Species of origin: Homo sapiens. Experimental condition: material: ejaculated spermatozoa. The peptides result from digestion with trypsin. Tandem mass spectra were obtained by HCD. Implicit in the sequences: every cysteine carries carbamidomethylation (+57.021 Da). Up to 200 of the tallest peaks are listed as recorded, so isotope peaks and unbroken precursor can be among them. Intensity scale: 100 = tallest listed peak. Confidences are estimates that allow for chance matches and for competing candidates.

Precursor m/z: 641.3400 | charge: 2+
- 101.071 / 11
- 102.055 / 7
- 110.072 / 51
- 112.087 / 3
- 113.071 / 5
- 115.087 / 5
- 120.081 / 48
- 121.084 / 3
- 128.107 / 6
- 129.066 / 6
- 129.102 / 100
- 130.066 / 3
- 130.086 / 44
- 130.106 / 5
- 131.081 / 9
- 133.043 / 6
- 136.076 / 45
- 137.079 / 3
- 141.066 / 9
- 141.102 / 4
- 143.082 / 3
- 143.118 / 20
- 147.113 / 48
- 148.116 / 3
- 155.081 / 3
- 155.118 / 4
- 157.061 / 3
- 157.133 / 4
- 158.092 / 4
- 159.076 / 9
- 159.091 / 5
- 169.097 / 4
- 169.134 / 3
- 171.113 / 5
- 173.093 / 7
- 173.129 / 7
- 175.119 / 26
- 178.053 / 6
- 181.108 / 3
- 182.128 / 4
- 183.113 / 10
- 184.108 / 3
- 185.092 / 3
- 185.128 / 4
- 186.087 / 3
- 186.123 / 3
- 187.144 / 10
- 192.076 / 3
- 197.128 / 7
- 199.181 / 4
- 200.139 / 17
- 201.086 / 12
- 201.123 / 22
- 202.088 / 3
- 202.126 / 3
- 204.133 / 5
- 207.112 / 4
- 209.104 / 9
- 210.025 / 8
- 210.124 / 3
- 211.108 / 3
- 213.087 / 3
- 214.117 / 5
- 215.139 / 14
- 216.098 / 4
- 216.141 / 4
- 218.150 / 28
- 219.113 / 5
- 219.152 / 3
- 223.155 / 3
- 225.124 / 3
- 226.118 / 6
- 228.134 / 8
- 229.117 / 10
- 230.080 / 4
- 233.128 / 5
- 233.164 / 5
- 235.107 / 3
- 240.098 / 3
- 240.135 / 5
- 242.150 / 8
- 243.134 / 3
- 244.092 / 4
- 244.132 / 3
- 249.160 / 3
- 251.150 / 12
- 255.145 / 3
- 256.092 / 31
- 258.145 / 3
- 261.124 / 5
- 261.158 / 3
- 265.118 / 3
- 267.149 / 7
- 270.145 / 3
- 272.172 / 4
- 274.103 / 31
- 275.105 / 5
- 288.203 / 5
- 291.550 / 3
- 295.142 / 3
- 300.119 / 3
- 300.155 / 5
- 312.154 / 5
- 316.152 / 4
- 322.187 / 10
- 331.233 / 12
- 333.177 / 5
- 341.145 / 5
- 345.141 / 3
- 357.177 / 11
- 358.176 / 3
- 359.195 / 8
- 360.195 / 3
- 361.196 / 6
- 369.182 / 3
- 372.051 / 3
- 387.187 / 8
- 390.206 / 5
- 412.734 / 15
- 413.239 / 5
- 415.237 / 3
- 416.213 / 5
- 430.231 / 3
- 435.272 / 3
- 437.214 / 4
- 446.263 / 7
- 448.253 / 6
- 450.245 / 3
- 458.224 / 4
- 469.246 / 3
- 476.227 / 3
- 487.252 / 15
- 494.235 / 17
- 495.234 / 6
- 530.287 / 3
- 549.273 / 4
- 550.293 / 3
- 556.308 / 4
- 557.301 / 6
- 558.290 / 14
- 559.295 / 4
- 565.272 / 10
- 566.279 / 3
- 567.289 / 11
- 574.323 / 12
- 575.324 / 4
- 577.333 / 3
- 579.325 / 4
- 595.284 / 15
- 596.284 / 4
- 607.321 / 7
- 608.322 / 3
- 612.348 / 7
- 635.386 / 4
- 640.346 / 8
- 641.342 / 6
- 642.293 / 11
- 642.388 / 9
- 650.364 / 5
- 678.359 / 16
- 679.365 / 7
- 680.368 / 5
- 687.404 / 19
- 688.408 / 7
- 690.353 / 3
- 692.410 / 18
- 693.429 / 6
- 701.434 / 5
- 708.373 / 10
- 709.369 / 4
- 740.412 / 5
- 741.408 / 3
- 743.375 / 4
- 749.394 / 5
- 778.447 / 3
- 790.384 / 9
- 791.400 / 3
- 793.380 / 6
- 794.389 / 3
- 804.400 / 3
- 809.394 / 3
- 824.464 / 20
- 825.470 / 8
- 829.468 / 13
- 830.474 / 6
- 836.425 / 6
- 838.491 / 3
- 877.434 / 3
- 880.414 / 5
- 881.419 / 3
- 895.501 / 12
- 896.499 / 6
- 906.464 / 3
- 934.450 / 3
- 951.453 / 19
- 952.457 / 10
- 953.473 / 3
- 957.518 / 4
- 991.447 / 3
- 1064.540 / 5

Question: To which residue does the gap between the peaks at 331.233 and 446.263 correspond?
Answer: The gap is 115.030, which matches aspartate (D), residue mass 115.027.

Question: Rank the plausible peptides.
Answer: {"ASDLAHLQDLAK": 0.90}

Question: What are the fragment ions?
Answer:
y1-H2O: 129.102
Imm-H: 110.072
y1: 147.113
y1-NH3: 130.086
b3: 274.103
b3-H2O: 256.092
y2: 218.150
y2-NH3: 201.123
y7: 824.464
b9: 951.453
y6: 687.404
y2-H2O: 200.139
internal-HLQD: 494.235
y7 2+: 412.734
b6: 595.284
y8: 895.501
y5: 574.323
y3: 331.233
Imm-Q: 101.071
internal-LQD: 357.177
a6: 567.289
internal-LAH: 322.187
b7: 708.373
b9 M+1: 952.457
a2: 131.081
b2-H2O: 141.066
b2: 159.076
b4: 387.187
y7 M+1: 825.470
a4: 359.195
y4: 446.263
y6 M+1: 688.408
p 2+: 641.342
y8 M+1: 896.499
y8 2+: 448.253
internal-HLQD M+1: 495.234
b8: 836.425
y1-H2O M+1: 130.106
b10: 1064.540
a7: 680.368
internal-DLA: 300.155
b3 M+1: 275.105
y7 2+ M+1: 413.239
b6 M+1: 596.284
y5-H2O: 556.308
y5 M+1: 575.324
internal-DLAH: 437.214
internal-SDL: 316.152
b5: 458.224
y1 M+1: 148.116
a4 M+1: 360.195
b9 2+: 476.227
y2-NH3 M+1: 202.126
internal-LQD M+1: 358.176
internal-LAHL: 435.272
b7-H2O: 690.353
y2 M+1: 219.152
a5: 430.231
internal-AHLQ: 450.245

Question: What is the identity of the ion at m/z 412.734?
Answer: That peak, m/z 412.734, is y7 2+: the last 7 residues (HLQDLAK), charge 2+.

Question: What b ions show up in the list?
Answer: b2, b3, b4, b5, b6, b7, b8, b9 and b10.

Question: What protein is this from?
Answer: Dynein regulatory complex protein 9 (IQCG, Q9H095), residues 353 to 364.

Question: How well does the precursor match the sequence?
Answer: Since the calculated m/z is 641.3435, the error works out to -5.5 ppm.